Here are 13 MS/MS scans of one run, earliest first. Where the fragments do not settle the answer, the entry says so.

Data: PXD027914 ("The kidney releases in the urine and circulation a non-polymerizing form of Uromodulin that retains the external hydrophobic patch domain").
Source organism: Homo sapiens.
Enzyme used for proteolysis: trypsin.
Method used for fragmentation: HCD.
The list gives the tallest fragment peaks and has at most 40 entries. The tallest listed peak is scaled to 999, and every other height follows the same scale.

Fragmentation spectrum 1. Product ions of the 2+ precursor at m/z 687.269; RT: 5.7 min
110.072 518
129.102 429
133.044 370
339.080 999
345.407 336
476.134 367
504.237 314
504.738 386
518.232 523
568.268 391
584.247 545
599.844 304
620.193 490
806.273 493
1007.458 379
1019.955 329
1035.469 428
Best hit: KAC[+57.0215]AHWSGHC[+57.0215]C[+57.0215] (0.80)
Peak labels: 110.072 (immonium H), 133.044 (immonium C(cam)), 339.080 (y2), 476.134 (y3), 518.232 (b9 2+), 568.268 (b5), 620.193 (y5), 806.273 (y6), 1035.469 (b9)

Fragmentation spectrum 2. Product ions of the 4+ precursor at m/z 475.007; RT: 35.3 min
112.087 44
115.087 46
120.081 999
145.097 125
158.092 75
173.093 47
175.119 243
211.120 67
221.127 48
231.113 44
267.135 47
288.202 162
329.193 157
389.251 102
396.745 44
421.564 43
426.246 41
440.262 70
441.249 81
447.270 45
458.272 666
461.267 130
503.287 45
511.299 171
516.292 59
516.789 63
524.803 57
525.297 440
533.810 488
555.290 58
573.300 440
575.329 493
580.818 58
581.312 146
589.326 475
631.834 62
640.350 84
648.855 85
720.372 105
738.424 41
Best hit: TARPPLREQQFN[-17.0265]STIR (0.70)
Peak labels: 112.087 (immonium R-NH3), 120.081 (immonium F), 145.097 (a2), 158.092 (y1-NH3), 173.093 (b2), 175.119 (y1), 288.202 (y2), 329.193 (b3), 389.251 (y3), 396.745 (b7 2+), 426.246 (b4), 458.272 (y4-H2O), 461.267 (b8 2+), 516.292 (b9-H2O 2+), 516.789 (b9-H2O 2+ iso1), 525.297 (b9 2+), 555.290 (y5-H2O), 573.300 (y5), 580.818 (b10-NH3 2+), 589.326 (b10 2+), 720.372 (y6)

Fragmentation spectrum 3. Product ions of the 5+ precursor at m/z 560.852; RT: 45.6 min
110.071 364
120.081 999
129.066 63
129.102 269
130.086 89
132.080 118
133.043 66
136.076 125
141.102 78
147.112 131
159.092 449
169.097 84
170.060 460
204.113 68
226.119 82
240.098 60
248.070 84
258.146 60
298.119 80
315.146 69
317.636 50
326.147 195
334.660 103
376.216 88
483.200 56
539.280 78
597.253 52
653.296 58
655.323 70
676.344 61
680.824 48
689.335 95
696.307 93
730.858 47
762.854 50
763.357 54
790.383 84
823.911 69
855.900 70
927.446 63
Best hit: WQQGN[-17.0265]VFSC[+57.0215]SVM[+15.9949]HEALHNHYTQK (0.50) / WQQ[-17.0265]GNVFSC[+57.0215]SVM[+15.9949]HEALHNHYTQK (0.20)
The site of the modification is ambiguous.
Peak labels, assuming the first: 110.071 (immonium H), 120.081 (immonium F), 129.102 (y1-H2O), 130.086 (y1-NH3), 133.043 (immonium C(cam)), 136.076 (immonium Y), 147.112 (y1), 159.092 (immonium W), 226.119 (y5 3+), 248.070 (internal-SC[+57.0215]), 258.146 (y2-NH3), 298.119 (b2-NH3), 315.146 (b2), 376.216 (y3), 483.200 (b4-NH3), 539.280 (y4), 597.253 (b5), 653.296 (y16 3+), 676.344 (y5), 680.824 (y11-NH3 2+), 689.335 (y11 2+), 696.307 (b6), 730.858 (y12-CH4SO 2+), 762.854 (y12 2+), 763.357 (y12 2+ iso1), 790.383 (y6), 855.900 (y14 2+), 927.446 (y7)

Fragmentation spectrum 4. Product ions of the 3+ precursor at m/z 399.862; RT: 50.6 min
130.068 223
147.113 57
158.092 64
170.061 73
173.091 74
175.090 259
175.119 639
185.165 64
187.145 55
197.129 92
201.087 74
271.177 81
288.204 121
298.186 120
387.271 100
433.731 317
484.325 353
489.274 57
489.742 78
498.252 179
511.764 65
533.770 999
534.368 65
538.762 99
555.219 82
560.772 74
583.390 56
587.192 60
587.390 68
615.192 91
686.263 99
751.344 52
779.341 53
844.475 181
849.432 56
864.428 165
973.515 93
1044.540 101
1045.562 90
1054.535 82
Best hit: MAETC[+57.0215]VPVLR, carrying a sodium ion in place of a proton (+21.982 Da) at an undetermined site (0.90)
Peak labels: 158.092 (y1-NH3), 175.090 (a2), 175.119 (y1), 197.129 (internal-VP), 271.177 (y2-NH3), 288.204 (y2), 387.271 (y3), 484.325 (y4), 489.742 (y8-NH3 2+), 498.252 (y8 2+), 533.770 (y9 2+), 583.390 (y5), 587.192 (a5), 615.192 (b5), 844.475 (y7)

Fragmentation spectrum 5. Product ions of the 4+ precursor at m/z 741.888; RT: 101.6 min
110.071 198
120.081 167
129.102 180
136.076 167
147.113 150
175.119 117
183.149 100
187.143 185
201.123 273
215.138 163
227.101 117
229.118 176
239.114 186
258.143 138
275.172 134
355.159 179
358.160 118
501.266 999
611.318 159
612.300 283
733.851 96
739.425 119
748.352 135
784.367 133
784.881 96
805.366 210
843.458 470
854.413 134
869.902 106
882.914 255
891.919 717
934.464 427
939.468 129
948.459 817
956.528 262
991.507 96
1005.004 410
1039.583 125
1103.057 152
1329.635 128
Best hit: RMELSMGPIQAN[+0.9840]HTGTGLLLTLQPEQK (0.70) / RMELSMGPIQ[+0.9840]ANHTGTGLLLTLQPEQK (0.15)
The site of the modification is ambiguous.
Peak labels, assuming the first: 110.071 (immonium H), 129.102 (y1-H2O), 147.113 (y1), 187.143 (internal-LT-CO), 201.123 (internal-LS), 215.138 (internal-LT), 239.114 (internal-HT), 258.143 (y2-NH3), 275.172 (y2), 355.159 (internal-QPE), 501.266 (y4), 611.318 (y5-H2O), 612.300 (y5-NH3), 733.851 (b13 2+), 748.352 (b6), 784.367 (b14 2+), 805.366 (b7), 843.458 (y7), 854.413 (b16-H2O 2+), 882.914 (b17-H2O 2+), 891.919 (b17 2+), 939.468 (b18-H2O 2+), 948.459 (b18 2+), 956.528 (y8), 1005.004 (b19 2+), 1103.057 (b21-H2O 2+), 1329.635 (b12)

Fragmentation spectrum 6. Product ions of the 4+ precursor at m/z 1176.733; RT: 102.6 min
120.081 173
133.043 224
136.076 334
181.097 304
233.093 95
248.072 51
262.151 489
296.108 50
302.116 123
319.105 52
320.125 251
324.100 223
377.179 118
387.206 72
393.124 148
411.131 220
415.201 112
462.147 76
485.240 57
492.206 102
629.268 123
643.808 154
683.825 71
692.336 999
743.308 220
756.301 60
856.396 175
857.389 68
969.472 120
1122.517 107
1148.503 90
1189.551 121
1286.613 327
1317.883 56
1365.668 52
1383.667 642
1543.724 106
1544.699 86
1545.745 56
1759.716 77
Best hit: YC[+57.0215]SMTLC[+57.0215]SALNC[+57.0215]QYQC[+57.0215]HETPYGGAC[+57.0215]FC[+57.0215]PPGYIINHN[+0.9840]DSR as its M+1 isotope (0.90)
Peak labels: 120.081 (immonium F), 133.043 (immonium C(cam)), 136.076 (immonium Y), 233.093 (internal-MT), 248.072 (internal-C[+57.0215]S), 262.151 (y2), 296.108 (a2), 302.116 (internal-SMT-H2O), 319.105 (internal-C[+57.0215]SA), 320.125 (internal-SMT), 324.100 (b2), 377.179 (y3), 393.124 (b3-H2O), 411.131 (b3), 415.201 (internal-PPGY), 485.240 (y8 2+), 492.206 (y4), 629.268 (y5), 643.808 (y11 2+), 683.825 (y12-NH3 2+), 692.336 (y12 2+), 743.308 (y6), 756.301 (b6), 856.396 (y7), 969.472 (y8), 1148.503 (y20 2+), 1189.551 (y10), 1286.613 (y11), 1365.668 (y12-H2O), 1383.667 (y12)

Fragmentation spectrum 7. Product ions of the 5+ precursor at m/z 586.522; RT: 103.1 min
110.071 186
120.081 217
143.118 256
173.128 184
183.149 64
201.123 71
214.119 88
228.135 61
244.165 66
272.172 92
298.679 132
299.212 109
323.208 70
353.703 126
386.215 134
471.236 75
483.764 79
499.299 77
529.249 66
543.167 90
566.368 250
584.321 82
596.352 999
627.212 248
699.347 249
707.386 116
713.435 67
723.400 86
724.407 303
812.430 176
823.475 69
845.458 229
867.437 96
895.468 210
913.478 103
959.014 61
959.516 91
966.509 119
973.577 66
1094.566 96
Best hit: GLYHLN[+0.9840]LTVGGIPFHEKDLVQPINPR (0.90)
Peak labels: 110.071 (immonium H), 120.081 (immonium F), 143.118 (a2), 173.128 (internal-TV-CO), 201.123 (internal-TV), 214.119 (internal-VGG), 228.135 (internal-VQ), 272.172 (y2), 298.679 (y5 2+), 386.215 (y3), 471.236 (b4), 499.299 (y4), 584.321 (b5), 596.352 (y5), 699.347 (b6), 707.386 (y6-NH3), 723.400 (y12 2+), 724.407 (y6), 812.430 (b7), 823.475 (y7), 845.458 (y14 2+), 895.468 (b8-H2O), 913.478 (b8), 959.014 (y17 2+), 959.516 (y17 2+ iso1)

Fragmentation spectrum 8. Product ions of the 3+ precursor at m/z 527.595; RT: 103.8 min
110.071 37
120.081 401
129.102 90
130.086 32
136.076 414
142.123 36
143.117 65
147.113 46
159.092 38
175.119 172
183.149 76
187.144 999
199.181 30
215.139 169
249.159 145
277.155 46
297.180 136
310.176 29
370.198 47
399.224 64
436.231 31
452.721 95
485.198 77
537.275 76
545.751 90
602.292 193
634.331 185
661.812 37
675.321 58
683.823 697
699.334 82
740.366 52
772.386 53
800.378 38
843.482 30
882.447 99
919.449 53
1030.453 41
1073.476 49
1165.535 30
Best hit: TLYLADTFPTNFR and a sodium ion in place of a proton (+21.982 Da), position not fixed by the fragments (0.90)
Peak labels: 120.081 (immonium F), 136.076 (immonium Y), 175.119 (y1), 187.144 (a2), 215.139 (b2), 249.159 (internal-LY-CO), 277.155 (internal-LY), 436.231 (y3), 485.198 (internal-YLAD[+21.9819]), 537.275 (y4), 545.751 (y9 2+), 602.292 (y10 2+), 634.331 (y5), 683.823 (y11 2+), 699.334 (b6), 740.366 (y12 2+), 772.386 (a7), 800.378 (b7), 882.447 (y7), 1073.476 (y9-NH3)

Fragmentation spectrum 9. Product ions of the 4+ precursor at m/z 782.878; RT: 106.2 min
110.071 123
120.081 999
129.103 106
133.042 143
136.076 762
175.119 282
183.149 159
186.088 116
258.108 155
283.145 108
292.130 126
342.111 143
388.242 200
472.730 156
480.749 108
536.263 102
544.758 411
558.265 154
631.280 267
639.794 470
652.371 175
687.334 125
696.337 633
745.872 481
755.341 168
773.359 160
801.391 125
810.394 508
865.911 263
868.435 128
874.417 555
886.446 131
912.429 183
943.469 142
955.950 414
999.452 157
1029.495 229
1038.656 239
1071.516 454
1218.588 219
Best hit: FSSHVGGTLGQFYQEVLW[+3.9949]GSPAASDDGRR (0.90)
Peak labels: 110.071 (immonium H), 120.081 (immonium F), 136.076 (immonium Y), 175.119 (y1), 186.088 (internal-GQ), 258.108 (internal-QE), 292.130 (internal-YQ), 388.242 (y3), 472.730 (y9 2+), 536.263 (b11 2+), 544.758 (y11 2+), 558.265 (b5), 631.280 (y12-NH3 2+), 639.794 (y12 2+), 687.334 (y13-H2O 2+), 696.337 (y13 2+), 745.872 (y14 2+), 755.341 (b8-H2O), 773.359 (b8), 801.391 (y15-H2O 2+), 810.394 (y15 2+), 865.911 (y16-NH3 2+), 868.435 (b9-H2O), 874.417 (y16 2+), 886.446 (b9), 943.469 (b10), 955.950 (y17 2+), 1029.495 (y18 2+), 1071.516 (b11), 1218.588 (b12)

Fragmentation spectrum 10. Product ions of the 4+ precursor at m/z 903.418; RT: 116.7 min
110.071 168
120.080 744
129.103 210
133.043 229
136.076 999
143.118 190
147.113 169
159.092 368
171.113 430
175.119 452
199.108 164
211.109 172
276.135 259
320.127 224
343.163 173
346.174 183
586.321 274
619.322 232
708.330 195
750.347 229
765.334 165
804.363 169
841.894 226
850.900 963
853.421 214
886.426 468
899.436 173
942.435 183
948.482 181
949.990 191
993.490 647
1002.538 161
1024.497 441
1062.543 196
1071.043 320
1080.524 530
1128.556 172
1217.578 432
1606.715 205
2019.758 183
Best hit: GFN[+0.9840]ASWQAVTGGC[+57.0215]GGIFQAPSGEIHSPNYPSPYR (0.50) / GFNASWQAVTGGC[+57.0215]GGIFQ[+0.9840]APSGEIHSPNYPSPYR (0.05)
Peak labels, assuming the first: 110.071 (immonium H), 120.080 (immonium F), 133.043 (immonium C(cam)), 136.076 (immonium Y), 143.118 (internal-AV-CO), 159.092 (immonium W), 171.113 (internal-AV), 175.119 (y1), 276.135 (internal-FQ), 320.127 (b3), 619.322 (y5), 750.347 (y13-NH3 2+), 841.894 (y15-H2O 2+), 850.900 (y15 2+), 886.426 (y16 2+), 993.490 (y8), 1080.524 (y9), 1128.556 (y21-H2O 2+), 1217.578 (y10)

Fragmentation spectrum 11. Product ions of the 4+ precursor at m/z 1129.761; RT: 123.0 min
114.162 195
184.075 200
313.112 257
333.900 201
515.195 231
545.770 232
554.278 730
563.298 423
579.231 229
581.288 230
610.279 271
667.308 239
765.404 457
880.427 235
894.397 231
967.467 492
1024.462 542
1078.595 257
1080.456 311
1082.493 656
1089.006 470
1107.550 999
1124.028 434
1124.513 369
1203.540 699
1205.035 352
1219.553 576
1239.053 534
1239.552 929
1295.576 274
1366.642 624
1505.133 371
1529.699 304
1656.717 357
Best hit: KRYN[+0.9840]LTSQDVGSGTSNNSQAC[+57.0215]AQFLEQ[+0.9840]YFHDSDLAQFMR (0.30) / KRYN[+0.9840]LTSQDVGSGTSN[+0.9840]NSQAC[+57.0215]AQFLEQYFHDSDLAQFMR (0.20) / KRYN[+0.9840]LTSQDVGSGTSNN[+0.9840]SQAC[+57.0215]AQFLEQYFHDSDLAQFMR (0.20)
The site of the modification is ambiguous.
Peak labels, assuming the first: 545.770 (b9-NH3 2+), 554.278 (b9 2+), 563.298 (b4), 581.288 (y4), 610.279 (y10 2+), 765.404 (y6), 880.427 (y7), 894.397 (y14 2+), 967.467 (y8), 1024.462 (y16 2+), 1082.493 (y9), 1107.550 (b9), 1124.028 (y18 2+), 1219.553 (y10), 1239.552 (y20 2+), 1366.642 (y11), 1529.699 (y12)

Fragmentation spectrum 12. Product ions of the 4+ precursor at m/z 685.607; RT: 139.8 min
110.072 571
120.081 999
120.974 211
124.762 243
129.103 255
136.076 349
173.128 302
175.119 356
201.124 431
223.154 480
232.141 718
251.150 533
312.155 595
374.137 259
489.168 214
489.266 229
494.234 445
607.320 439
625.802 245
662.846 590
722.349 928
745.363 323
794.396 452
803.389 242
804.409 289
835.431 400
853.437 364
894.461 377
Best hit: HLLEYIN[+0.9840]ETHPGTVVTVLDLFDGR (0.85) / HLLEYINETHPGTVVTVLDLFDGR as its M+1 isotope (0.05)
Either deamidation, or the instrument picked a heavier isotope.
Peak labels, assuming the first: 110.072 (immonium H), 120.081 (immonium F), 136.076 (immonium Y), 173.128 (internal-TV-CO), 175.119 (y1), 201.124 (internal-TV), 223.154 (a2), 232.141 (y2), 251.150 (b2), 494.234 (y4), 607.320 (y5), 722.349 (y6), 745.363 (b13-NH3 2+), 794.396 (b14-H2O 2+), 803.389 (b14 2+), 835.431 (y7), 894.461 (b16-H2O 2+)

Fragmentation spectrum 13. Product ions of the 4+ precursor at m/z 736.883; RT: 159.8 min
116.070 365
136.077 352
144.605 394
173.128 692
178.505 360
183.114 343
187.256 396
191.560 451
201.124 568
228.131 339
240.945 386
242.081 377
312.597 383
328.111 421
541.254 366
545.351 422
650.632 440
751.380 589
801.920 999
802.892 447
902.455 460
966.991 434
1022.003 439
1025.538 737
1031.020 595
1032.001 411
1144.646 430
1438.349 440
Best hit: VTQN[+0.9840]LTLIEESLTSEFIHDIDRELK (0.70) / VTQ[+0.9840]NLTLIEESLTSEFIHDIDRELK (0.15)
Peak labels, assuming the first: 173.128 (a2), 183.114 (b2-H2O), 201.124 (b2), 545.351 (y4), 751.380 (y12 2+), 801.920 (y13 2+), 1022.003 (y17-H2O 2+), 1025.538 (y8), 1031.020 (y17 2+)